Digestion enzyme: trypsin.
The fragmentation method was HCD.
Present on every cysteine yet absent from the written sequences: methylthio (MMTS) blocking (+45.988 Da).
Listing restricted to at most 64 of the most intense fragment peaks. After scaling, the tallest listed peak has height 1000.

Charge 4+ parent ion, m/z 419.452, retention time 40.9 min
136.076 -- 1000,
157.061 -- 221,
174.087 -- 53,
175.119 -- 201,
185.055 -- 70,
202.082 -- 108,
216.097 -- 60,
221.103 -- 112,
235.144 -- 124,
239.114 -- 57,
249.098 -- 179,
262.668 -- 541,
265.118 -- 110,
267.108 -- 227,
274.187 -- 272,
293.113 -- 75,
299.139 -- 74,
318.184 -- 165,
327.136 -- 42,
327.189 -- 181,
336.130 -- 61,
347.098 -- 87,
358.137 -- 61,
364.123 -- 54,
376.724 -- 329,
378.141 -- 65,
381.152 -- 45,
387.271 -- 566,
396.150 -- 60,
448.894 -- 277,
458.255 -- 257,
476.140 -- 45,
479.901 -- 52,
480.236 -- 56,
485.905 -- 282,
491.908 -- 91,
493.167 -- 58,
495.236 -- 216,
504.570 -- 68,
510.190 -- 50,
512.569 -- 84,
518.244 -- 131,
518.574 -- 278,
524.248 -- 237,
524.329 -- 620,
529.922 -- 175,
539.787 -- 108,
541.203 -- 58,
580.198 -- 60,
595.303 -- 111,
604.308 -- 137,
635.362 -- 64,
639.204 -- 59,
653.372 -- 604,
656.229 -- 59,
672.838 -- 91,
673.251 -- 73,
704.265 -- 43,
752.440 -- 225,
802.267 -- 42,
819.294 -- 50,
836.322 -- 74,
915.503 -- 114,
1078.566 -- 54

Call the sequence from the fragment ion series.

Given a precursor m/z of 419.452 and a charge of 4+, the neutral mass equals 1673.779 Da.

y series, reading in from the C-terminus, initial value water plus a proton (19.018):
y1 175.119: +156.101 = R
y2 274.187: +99.068 = V
y3 387.271: +113.084 = L/I
y4 524.329: +137.058 = H
y5 653.372: +129.043 = E
y6 752.440: +99.068 = V
y7 915.503: +163.063 = Y
y8 1078.566: +163.063 = Y
The whole peptide (MH+) lies 596.22 above the last y ion, matching an unread stretch

Together the steps give [596.22]YYVEHLVR, with each open stretch written as its mass. Leu and Ile weigh the same, so both are written L.

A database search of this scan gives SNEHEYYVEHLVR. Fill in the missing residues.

596.22 = SNEHE (calculated 596.219)
Calculated mass 1673.780 Da; observed 1673.779 Da.

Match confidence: confident
Fragment assignments:
136.076: immonium Y
174.087: a2
175.119: y1
185.055: b2-NH3
202.082: b2
239.114: int. EH-CO
249.098: int. EH-H2O
262.668: y4²⁺
265.118: int. EY-CO
267.108: int. EH
274.187: y2
293.113: int. EY
299.139: int. YY-CO
318.184: y5-H2O²⁺
327.136: int. YY
327.189: y5²⁺
376.724: y6²⁺
378.141: int. EHE-H2O
381.152: int. NEH
387.271: y3
396.150: int. EHE
448.894: y10³⁺
458.255: y7²⁺
491.908: y11³⁺
510.190: int. NEHE
524.329: y4
529.922: y12³⁺
539.787: y8²⁺
580.198: b5-NH3
595.303: y9-H2O²⁺
604.308: y9²⁺
635.362: y5-H2O
653.372: y5
672.838: y10²⁺
752.440: y6
915.503: y7
1078.566: y8